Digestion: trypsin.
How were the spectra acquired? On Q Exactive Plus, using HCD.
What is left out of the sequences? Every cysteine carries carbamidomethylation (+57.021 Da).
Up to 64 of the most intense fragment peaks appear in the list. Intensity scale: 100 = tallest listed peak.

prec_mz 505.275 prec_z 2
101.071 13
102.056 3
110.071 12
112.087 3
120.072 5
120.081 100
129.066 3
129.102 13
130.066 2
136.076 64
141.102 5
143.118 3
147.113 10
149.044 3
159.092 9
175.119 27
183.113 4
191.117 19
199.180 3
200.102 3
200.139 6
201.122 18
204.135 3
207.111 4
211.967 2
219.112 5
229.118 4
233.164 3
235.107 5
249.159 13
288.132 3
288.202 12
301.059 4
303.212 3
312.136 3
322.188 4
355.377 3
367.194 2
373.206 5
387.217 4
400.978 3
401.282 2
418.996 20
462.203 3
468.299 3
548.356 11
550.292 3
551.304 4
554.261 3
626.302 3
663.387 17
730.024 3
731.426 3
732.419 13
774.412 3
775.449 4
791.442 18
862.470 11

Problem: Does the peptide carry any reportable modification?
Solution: None to report.

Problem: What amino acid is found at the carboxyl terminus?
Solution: Residue: arginine (R).

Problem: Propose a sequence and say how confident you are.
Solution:
- FAQDFLIR, 99%

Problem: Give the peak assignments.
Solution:
y1	175.119
y2	288.202
y3	401.282
y4	548.356
y5	663.387
y6	791.442
y7	862.470
b2	219.112
b4	462.203
y6-NH3	774.412
y6-H2O²⁺	387.217
a2	191.117
int AQ	200.102
imm Q	101.071
imm R-NH3	112.087
imm F	120.081

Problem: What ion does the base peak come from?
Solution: The ion imm F accounts for m/z 120.081: the immonium ion of phenylalanine.

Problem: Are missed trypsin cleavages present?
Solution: The peptide contains none.

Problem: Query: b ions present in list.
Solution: b2 and b4.